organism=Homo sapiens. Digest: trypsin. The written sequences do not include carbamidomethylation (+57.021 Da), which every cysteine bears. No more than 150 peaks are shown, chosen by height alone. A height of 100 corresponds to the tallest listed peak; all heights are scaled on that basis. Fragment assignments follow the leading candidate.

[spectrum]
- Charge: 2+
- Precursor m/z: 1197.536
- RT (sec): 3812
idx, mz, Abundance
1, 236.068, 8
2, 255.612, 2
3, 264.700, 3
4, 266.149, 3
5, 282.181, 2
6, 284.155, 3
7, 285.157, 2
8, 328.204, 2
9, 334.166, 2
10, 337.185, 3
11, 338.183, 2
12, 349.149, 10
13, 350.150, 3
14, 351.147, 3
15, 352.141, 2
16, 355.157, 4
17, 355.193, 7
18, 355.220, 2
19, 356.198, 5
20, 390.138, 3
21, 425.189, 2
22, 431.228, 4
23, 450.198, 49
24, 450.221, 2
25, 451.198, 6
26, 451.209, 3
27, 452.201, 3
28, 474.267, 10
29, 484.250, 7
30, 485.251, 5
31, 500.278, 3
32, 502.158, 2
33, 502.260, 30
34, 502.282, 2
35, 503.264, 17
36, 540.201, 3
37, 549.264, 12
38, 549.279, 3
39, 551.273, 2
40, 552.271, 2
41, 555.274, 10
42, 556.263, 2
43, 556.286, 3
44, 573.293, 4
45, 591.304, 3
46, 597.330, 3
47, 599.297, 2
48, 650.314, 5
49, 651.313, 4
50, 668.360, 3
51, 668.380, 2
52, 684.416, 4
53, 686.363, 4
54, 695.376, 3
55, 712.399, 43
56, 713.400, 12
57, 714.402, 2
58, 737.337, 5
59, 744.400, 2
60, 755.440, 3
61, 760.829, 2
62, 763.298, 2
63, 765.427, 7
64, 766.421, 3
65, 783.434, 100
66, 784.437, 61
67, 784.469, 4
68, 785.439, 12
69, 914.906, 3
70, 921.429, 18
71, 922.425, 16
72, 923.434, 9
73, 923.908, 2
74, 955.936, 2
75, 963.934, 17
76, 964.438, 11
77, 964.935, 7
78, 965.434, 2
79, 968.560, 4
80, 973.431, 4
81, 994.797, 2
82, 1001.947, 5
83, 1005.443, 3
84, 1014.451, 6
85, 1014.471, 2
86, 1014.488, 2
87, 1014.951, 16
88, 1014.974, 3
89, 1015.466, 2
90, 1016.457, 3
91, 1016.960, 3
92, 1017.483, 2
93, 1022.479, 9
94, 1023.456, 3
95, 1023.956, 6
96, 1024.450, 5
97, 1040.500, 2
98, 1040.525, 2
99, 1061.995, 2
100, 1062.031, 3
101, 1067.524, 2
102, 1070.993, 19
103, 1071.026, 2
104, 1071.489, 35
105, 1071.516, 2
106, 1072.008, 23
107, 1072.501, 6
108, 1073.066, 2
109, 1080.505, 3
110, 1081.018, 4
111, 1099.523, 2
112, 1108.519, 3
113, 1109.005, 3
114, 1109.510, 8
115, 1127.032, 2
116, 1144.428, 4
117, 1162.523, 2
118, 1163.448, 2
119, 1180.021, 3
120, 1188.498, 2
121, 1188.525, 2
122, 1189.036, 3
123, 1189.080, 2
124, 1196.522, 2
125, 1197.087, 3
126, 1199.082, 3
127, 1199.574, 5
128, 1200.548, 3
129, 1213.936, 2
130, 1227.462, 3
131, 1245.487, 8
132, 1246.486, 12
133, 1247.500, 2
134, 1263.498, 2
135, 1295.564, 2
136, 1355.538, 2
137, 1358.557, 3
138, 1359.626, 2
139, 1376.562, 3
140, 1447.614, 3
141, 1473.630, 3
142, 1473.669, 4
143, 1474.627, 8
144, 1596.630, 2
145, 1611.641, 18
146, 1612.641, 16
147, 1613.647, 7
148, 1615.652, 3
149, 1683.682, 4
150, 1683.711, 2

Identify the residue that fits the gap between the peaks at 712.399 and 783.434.
Gap: 71.035 | Match: alanine (A) | Residue mass: 71.037

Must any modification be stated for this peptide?
None to report.

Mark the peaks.
236.068 y2 | 282.181 internal PLA | 337.185 b4-18 | 349.149 y3 | 350.150 y3 isotope | 355.193 b4 | 431.228 internal PSVF | 450.198 y4 | 451.198 y4 isotope | 452.201 y4 2nd isotope | 474.267 a5 | 484.250 b5-18 | 502.260 b5 | 503.264 b5 isotope | 549.264 y5 | 650.314 y6 | 651.313 y6 isotope | 712.399 b7 | 713.400 b7 isotope | 714.402 b7 2nd isotope | 737.337 y7 | 755.440 a8 | 765.427 b8-18 | 783.434 b8 | 784.437 b8 isotope | 785.439 b8 2nd isotope | 921.429 y9 | 922.425 y9 isotope | 923.434 y9 2nd isotope | 1022.479 y10 | 1040.525 b10 | 1188.525 prec-18^2+ | 1189.036 prec-17^2+ | 1200.548 b11 | 1473.669 b14 | 1611.641 y15 | 1612.641 y15 isotope | 1613.647 y15 2nd isotope

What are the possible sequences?
APSVFPLAPCCGDTPSSTVTLGC
Probability correct: 0.99